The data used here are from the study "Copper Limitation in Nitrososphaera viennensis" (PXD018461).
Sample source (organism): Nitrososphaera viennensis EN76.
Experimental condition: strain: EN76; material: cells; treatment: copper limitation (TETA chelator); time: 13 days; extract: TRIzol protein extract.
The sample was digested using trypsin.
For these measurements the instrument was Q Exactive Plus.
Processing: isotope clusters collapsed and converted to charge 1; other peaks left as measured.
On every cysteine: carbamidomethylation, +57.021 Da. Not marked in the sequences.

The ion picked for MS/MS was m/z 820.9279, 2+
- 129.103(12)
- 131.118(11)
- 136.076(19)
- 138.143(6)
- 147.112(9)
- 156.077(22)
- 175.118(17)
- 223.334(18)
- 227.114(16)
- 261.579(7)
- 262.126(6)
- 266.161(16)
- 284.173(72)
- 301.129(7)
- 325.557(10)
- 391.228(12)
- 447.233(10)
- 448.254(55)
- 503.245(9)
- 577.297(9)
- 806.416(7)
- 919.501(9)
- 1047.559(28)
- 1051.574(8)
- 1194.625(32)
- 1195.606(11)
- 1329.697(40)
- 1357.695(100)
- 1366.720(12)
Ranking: {"SRLSYAQLQFYHK": 0.99}
Modified residues: none; Molecular formula: C76H113N21O20; Monoisotopic mass: 1639.8471 Da; Error: -3.5 ppm; Backbone bonds with an ion: 6 of 12
Identified fragments: 129.10 y1-H2O, 136.08 immonium Y, 147.11 y1, 227.11 b2-NH3, 266.16 y2-H2O, 284.17 y2, 301.13 int. YH, 447.23 y3, 806.42 b7, 919.50 b8, 1047.56 b9, 1194.63 b10, 1329.70 a11, 1357.70 b11